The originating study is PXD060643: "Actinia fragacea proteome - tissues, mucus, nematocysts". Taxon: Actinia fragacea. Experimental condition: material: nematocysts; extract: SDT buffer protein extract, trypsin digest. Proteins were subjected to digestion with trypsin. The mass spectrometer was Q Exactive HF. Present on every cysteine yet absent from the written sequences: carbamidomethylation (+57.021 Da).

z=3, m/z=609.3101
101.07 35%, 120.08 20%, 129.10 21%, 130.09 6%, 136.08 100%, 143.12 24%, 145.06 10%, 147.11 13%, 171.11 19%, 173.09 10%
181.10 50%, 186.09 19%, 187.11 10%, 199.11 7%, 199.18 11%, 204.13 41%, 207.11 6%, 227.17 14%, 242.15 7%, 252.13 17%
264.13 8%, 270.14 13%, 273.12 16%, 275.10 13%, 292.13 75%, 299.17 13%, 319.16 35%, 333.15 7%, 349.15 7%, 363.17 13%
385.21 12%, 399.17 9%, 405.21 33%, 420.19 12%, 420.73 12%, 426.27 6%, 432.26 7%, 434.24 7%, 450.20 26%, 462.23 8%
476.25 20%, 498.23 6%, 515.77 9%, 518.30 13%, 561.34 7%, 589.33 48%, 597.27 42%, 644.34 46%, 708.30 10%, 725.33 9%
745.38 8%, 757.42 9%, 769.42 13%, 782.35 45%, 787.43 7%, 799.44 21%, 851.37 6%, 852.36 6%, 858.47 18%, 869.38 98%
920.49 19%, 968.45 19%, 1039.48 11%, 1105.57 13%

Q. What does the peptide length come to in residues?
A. 17 residues in total.

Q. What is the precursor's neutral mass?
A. With 1.00728 as the proton mass, (m/z − 1.00728) × 3 = 1824.908 Da.

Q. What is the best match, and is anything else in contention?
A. YQILAPTAVSGQFMDGK
Reliability: very strong

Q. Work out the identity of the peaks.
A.
136.08 immonium Y
869.38 y_8
292.13 b_2
181.10 internal PT-H2O
589.33 b_5
782.35 y_7
597.27 y_5
204.13 y_2
101.07 immonium Q
319.16 y_3
405.21 b_3
450.20 y_4
143.12 internal AV-CO
129.10 y_1-H2O
120.08 immonium F
171.11 internal AV
186.09 internal GQ
968.45 y_9
858.47 b_8
252.13 internal APT-H2O
273.12 internal SGQ
227.17 internal IL
363.17 y_6 2+
147.11 y_1
769.42 b_7-H2O
270.14 internal APT
518.30 b_4
275.10 b_2-NH3
420.19 internal SGQF
199.18 internal IL-CO
1039.48 y_10
173.09 internal TA
145.06 internal SG
708.30 y_6-NH3
187.11 y_2-NH3
725.33 y_6
264.13 a_2
242.15 internal QI
333.15 internal GQF
787.43 b_7
199.11 internal PT
561.34 a_5
851.37 y_8-H2O
426.27 internal QILA
852.36 y_8-NH3
130.09 y_1-NH3